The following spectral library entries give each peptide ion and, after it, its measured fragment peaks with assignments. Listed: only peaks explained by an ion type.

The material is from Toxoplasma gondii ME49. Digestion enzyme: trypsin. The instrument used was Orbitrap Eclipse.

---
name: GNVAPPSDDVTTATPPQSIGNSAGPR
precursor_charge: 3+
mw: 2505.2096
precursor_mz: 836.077
masses: [155.045, 172.072, 175.119, 226.119, 243.146, 271.140, 272.173, 314.184, 323.172, 325.151, 329.192, 342.178, 397.173, 410.205, 415.147, 487.264, 512.200, 533.275, 533.771, 542.282, 590.808, 611.267, 658.329, 771.413, 858.444, 969.466, 1066.530, 1074.021, 1074.521, 1083.027, 1163.593, 1180.608, 1225.576, 1281.654, 1308.609, 1326.619, 1352.685, 1453.735, 1554.798]
heights: [3, 27, 3, 9, 7, 35, 3, 3, 4, 3, 3, 10, 7, 3, 4, 3, 12, 3, 4, 16, 100, 12, 21, 8, 21, 4, 3, 7, 13, 19, 5, 69, 2, 11, 4, 4, 4, 3, 4]
assignment: ["b2-NH3", "b2", "y1", "int PQ", "a3", "b3", "y2", "a4", "int PPQ", "b4-NH3", "y3", "b4", "int PPSD", "int PPQS", "int PSDD", "y5", "int PPSDD", "y11-H2O^2", "y11-NH3^2", "y11^2", "y12^2", "int PPSDDV", "y7", "y8", "y9", "y10-NH3", "y11-NH3", "y22-H2O^2", "y22-NH3^2", "y22^2", "y12-NH3", "y12", "b13", "y13", "b14-H2O", "b14", "y14", "y15", "y16"]
Estimated confidence: firm

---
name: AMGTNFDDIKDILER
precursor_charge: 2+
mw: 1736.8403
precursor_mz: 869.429
masses: [120.081, 175.091, 175.118, 229.119, 530.331, 645.363, 689.351, 739.877, 768.390, 773.451, 860.427, 886.537, 1001.558, 1116.592, 1263.663, 1377.710, 1535.780]
heights: [33, 24, 47, 30, 47, 29, 26, 39, 86, 44, 26, 35, 58, 100, 47, 37, 30]
assignment: ["imm(F)", "a2", "y1", "int DI", "y4", "y5", "y11^2", "y12^2", "y13^2", "y6", "precursor-H2O^2", "y7", "y8", "y9", "y10", "y11", "y13"]
Estimated confidence: firm

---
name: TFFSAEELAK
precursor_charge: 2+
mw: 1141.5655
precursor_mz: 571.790
masses: [84.081, 86.096, 120.081, 129.102, 130.086, 147.113, 207.113, 218.150, 221.129, 235.108, 249.124, 259.094, 330.130, 331.235, 372.174, 417.164, 460.278, 589.322, 660.357, 747.390, 876.446, 894.458, 1041.524]
heights: [2, 8, 24, 4, 2, 3, 3, 4, 100, 2, 23, 2, 3, 6, 2, 5, 5, 5, 12, 37, 4, 74, 3]
assignment: ["imm(K-NH3)", "imm(L/I)", "imm(F)", "y1-H2O", "y1-NH3", "y1", "int FS-CO", "y2", "a2", "int FS", "b2", "int EE", "int AEE", "y3", "int EEL", "int SAEE", "y4", "y5", "y6", "y7", "y8-H2O", "y8", "y9"]
Estimated confidence: firm

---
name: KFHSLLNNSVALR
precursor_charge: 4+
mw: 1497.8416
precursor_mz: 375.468
masses: [110.071, 112.087, 120.081, 157.134, 158.093, 175.119, 185.129, 225.099, 228.135, 229.094, 240.135, 258.145, 271.177, 285.135, 288.204, 307.177, 342.214, 355.210, 359.241, 363.719, 395.221, 412.228, 420.742, 451.271, 458.310, 469.252, 477.763, 500.263, 595.334, 596.323, 613.348, 708.420, 726.429, 823.442, 840.472]
heights: [10, 3, 6, 16, 11, 52, 7, 4, 3, 3, 3, 4, 10, 7, 18, 3, 7, 3, 100, 5, 4, 9, 7, 3, 27, 5, 5, 4, 5, 5, 9, 3, 6, 3, 6]
assignment: ["imm(H)", "imm(R-NH3)", "imm(F)", "int AL-CO", "y1-NH3", "y1", "int AL", "int HS", "int LN", "int NN", "int SVA-H2O", "int SVA", "y2-NH3", "int FH", "y2", "b5^2", "y3-NH3", "b6-NH3^2", "y3", "b6^2", "b3-H2O", "b7-NH3^2", "b7^2", "int HSLL", "y4", "b8-NH3^2", "b8^2", "b4", "b5-H2O", "b5-NH3", "b5", "b6-H2O", "b6", "b7-NH3", "b7"]
Estimated confidence: firm